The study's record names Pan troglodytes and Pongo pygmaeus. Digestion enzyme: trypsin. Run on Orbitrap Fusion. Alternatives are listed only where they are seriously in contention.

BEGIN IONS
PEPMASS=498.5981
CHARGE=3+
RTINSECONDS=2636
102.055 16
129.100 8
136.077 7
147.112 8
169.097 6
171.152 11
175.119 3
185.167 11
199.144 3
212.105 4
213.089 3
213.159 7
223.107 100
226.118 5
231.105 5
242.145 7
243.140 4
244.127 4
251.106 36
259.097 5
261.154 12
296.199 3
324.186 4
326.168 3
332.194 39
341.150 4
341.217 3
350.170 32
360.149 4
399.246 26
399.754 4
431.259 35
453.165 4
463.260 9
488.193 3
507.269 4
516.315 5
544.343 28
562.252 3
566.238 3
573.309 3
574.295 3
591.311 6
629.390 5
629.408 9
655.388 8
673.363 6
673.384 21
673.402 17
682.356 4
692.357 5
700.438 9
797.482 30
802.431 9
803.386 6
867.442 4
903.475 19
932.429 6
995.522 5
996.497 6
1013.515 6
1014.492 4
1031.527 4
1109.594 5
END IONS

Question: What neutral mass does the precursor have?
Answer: The calculation (m/z − 1.00728) × 3 returns 1492.772 Da.

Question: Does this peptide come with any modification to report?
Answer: No modifications to list.

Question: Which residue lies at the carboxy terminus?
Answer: The residue is lysine (K).

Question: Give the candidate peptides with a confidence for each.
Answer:
  SYVLQTEELVANK - 99%

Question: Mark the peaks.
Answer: y1 (147.112), y2 (261.154), y3 (332.194), y4 (431.259), y5 (544.343), y6 (673.384), y7 (802.431), y8 (903.475), y9 (1031.527), b3 (350.170), b5 (591.311), b6 (692.357), y1-H2O (129.100), y2-NH3 (244.127), y9-H2O (1013.515), y9-H2O++ (507.269), b7-H2O (803.386), b8-H2O (932.429), a2 (223.107), int. VL (213.159), int. VLQ (341.217), int. QTEE (488.193), E immonium (102.055), Y immonium (136.077)

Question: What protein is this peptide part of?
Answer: Semenogelin-2 (SEMG2, P0C7A5, Pongo pygmaeus), residues 193 to 205; number of other genes with the same peptide: 2.

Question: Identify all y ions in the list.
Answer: y1, y2, y3, y4, y5, y6, y7, y8 and y9.

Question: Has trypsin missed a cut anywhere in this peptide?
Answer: It has none.

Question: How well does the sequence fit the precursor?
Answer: Using the theoretical m/z of 498.5997, one obtains an error of -3.2 ppm.